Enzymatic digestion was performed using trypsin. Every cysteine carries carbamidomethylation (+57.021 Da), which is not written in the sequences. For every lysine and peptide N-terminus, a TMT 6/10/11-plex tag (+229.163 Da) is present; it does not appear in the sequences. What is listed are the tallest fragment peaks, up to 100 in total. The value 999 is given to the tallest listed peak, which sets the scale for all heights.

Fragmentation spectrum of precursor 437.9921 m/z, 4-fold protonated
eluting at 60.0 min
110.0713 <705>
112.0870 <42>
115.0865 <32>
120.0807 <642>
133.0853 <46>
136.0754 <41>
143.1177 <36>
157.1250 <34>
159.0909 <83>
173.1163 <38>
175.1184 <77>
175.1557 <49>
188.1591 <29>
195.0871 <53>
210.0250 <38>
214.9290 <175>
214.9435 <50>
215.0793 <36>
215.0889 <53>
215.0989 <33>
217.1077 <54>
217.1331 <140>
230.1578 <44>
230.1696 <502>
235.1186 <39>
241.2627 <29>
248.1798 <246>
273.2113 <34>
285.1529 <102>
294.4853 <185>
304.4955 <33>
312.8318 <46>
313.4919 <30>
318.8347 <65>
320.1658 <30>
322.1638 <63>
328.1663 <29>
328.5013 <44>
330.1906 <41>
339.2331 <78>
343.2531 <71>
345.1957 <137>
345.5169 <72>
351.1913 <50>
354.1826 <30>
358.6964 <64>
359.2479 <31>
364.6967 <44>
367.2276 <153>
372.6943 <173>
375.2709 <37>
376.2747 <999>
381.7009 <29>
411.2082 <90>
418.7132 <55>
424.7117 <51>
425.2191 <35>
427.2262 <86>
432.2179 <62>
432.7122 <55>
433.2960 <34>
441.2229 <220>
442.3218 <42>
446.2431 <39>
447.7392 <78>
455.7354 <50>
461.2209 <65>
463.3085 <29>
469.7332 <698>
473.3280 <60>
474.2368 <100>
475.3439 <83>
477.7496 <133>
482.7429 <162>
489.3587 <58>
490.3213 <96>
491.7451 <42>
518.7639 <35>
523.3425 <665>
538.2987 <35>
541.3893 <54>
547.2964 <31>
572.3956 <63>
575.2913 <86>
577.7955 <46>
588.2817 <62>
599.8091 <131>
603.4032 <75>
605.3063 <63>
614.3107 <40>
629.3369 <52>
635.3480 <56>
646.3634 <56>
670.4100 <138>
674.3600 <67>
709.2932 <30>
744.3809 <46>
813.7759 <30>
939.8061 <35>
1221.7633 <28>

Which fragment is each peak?
ion	m/z
y1	376.27
y2	523.34
y3	670.41
b1	345.20
b2	474.24
b4	588.28
b5	744.38
b5^2	372.69
b6^2	441.22
b6^3	294.49
b7^2	491.75
b7^3	328.17
y1-NH3	359.25
b6-H2O^2	432.22
b6-NH3^2	432.71
b7-H2O^2	482.74
a2	446.24
imm H	110.07
imm R-NH3	112.09
imm F	120.08
cleaved tag	230.17

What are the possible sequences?
#1 DEGGRHTPFFK: almost certain, 99%

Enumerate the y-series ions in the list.
y1, y2 and y3.

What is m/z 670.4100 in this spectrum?
The ion y3 gives the peak at m/z 670.4100; it corresponds to the last 3 residues (FFK), charge 1+.

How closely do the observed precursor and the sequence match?
Error in ppm: -1.1 (calculated m/z 437.9926).